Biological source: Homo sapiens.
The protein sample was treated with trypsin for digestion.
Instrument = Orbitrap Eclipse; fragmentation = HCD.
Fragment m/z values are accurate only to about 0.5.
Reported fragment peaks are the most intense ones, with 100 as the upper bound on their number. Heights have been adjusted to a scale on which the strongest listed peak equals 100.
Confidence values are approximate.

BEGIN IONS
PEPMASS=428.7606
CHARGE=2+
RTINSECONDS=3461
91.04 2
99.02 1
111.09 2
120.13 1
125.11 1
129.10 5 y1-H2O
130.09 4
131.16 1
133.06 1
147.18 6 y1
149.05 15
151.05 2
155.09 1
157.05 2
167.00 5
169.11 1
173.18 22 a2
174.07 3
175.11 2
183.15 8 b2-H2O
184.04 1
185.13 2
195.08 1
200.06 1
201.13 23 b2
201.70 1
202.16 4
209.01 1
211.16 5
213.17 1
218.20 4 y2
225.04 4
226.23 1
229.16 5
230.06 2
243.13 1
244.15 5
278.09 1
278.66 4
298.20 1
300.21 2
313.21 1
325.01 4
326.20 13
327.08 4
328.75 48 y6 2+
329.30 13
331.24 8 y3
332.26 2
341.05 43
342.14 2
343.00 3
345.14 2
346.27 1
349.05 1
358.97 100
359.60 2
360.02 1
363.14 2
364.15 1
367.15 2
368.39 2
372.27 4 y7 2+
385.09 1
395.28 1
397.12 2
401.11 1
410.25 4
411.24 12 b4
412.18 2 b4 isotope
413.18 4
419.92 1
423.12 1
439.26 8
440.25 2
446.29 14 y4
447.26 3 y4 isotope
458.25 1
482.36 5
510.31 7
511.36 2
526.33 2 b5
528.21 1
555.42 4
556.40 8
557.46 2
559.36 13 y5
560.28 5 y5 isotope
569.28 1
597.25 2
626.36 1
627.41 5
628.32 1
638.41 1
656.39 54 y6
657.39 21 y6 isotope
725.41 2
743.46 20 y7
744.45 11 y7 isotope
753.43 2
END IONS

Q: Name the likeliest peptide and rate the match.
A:
1. ISPLDLAK	99%

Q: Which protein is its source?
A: Poly(rC)-binding protein 1 (PCBP1, Q15365), residues 230 to 237.

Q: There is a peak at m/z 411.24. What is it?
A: Peak m/z 411.24 -> b4: the first 4 residues (ISPL), charge 1+.

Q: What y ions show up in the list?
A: y1, y2, y3, y4, y5, y6 and y7.

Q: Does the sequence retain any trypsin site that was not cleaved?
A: Zero.